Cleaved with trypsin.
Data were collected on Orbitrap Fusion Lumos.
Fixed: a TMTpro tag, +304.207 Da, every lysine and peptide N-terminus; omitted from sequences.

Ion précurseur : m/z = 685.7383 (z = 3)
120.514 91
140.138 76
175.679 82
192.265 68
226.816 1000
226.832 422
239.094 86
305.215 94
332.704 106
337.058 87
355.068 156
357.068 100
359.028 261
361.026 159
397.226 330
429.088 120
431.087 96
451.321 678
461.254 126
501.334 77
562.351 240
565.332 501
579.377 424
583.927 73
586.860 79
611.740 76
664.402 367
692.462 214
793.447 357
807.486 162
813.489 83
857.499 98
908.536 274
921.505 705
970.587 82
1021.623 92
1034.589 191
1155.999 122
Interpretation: LM(ox)VEQILTDLQK (confident, 99%)
Elemental formula: C79[13C]14H161N17[15N]4O27S
Share of listed intensity explained: 55%
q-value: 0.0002
Fragment assignments: 451.321 (y1); 579.377 (y2); 692.462 (y3); 807.486 (y4); 908.536 (y5); 1021.623 (y6); 565.332 (b2); 664.402 (b3); 793.447 (b4); 921.505 (b5); 1034.589 (b6); 562.351 (y2-NH3); 501.334 (b2-CH4SO); 857.499 (b5-CH4SO); 970.587 (b6-CH4SO); 305.215 (whole tag)